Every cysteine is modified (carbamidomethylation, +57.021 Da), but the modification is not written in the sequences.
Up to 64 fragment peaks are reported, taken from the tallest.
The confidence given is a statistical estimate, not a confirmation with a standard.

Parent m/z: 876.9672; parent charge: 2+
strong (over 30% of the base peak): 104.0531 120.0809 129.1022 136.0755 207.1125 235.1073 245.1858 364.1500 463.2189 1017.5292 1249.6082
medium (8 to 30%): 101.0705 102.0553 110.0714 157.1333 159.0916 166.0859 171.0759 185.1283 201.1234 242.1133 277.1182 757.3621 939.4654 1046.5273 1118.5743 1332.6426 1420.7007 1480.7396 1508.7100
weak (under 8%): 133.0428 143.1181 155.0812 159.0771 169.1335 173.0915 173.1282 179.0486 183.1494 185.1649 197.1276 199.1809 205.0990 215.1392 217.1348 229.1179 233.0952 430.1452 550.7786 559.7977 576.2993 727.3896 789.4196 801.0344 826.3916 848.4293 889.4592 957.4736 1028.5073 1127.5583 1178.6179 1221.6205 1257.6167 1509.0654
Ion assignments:
245.19 → y2
235.11 → b2
364.15 → b3
463.22 → b4
576.30 → b5
789.42 → b7
1017.53 → b9
1118.57 → b10
559.80 → b10++
1249.61 → b11
1332.64 → b12-H2O
1420.70 → b13-NH3
207.11 → a2
1221.62 → a11
157.13 → internal AL-CO
159.08 → internal SA
185.13 → internal AL
201.12 → internal EV-CO
205.10 → internal TM-CO
229.12 → internal EV
233.10 → internal TM
277.12 → internal FE
102.06 → imm. E
104.05 → imm. M
120.08 → imm. F
Proposed sequence: SFEVIGRLDTMTSALL
Assignment confidence: very strong
Mods: none
Molecular formula: C77H129N19O25S
Calculated monoisotopic mass: 1751.9128 Da
Matched intensity: 57%
Bond coverage: 9 of 15
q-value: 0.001
From protein: Alcohol dehydrogenase 1 (Adh1, P00329)
Protein positions: 266-281
Measured neutral mass: 1751.920 Da
Residues the ladder does not order: S1-F2, G6-R7, L8-D9, T12-A14

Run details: The sample was prepared from Mus musculus. Sample details: extract: 80% acetonitrile supernatant, HLB solid phase extraction, reduced and alkylated peptides. Which protease was used? None; the peptides were measured undigested. Spectra were acquired on Q Exactive.